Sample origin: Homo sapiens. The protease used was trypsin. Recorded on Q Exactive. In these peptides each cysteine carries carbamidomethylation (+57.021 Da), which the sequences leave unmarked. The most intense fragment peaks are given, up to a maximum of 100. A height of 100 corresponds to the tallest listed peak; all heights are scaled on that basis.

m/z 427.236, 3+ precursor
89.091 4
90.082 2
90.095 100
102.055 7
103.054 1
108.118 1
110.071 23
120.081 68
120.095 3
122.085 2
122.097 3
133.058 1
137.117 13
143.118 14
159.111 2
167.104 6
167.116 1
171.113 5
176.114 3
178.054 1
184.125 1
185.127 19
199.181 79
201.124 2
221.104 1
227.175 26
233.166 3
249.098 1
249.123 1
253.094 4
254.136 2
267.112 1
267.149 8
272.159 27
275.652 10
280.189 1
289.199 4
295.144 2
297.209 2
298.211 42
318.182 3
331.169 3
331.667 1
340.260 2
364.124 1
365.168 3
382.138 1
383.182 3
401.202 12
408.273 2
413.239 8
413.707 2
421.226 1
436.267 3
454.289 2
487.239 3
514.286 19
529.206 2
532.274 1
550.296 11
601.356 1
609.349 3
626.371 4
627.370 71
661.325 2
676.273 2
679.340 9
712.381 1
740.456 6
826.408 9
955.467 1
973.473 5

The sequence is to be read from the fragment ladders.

Neutral mass 1278.686 Da (precursor m/z 427.236, 3+).

y series | from C-terminus | start H2O + H+ (19.018):
y1 185.127: +166.109 = R(+10.01)
y2 298.211: +113.084 = L/I
y3 413.239: +115.028 = D
y4 550.296: +137.057 = H
y5 679.340: +129.044 = E
y6 826.408: +147.068 = F
y7 973.473: +147.065 = F
How far from the last y ion to MH+? 306.22 = a stretch that the mass alone does not identify

From a start of one proton (1.007), the b ions read from the N-terminal end:
b 454.289: +453.282 = a stretch that the mass alone does not identify
b 601.356: +147.067 = F

Together the steps give (306.22 Da)FFEHDLR[Label:13C(6)15N(4)], with each open stretch written as its mass. Any L could be I.

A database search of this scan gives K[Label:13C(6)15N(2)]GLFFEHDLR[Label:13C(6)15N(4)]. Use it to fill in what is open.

- K[Label:13C(6)15N(2)]GL: calculated 306.215, observed 306.22
Total: 1278.684 Da calculated, 1278.686 Da from the precursor.

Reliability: 99%
Ion assignments: 102.055 E immonium | 110.071 H immonium | 120.081 F immonium | 167.116 y1-H2O | 185.127 y1 | 275.652 y4^2+ | 298.211 y2 | 318.182 GLF internal | 331.169 y5-H2O^2+ | 364.124 EHD-H2O internal | 382.138 EHD internal | 413.239 y3 | 413.707 y6^2+ | 454.289 b4 | 487.239 y7^2+ | 529.206 FEHD internal | 550.296 y4 | 601.356 b5 | 661.325 y5-H2O | 679.340 y5 | 826.408 y6 | 955.467 y7-H2O | 973.473 y7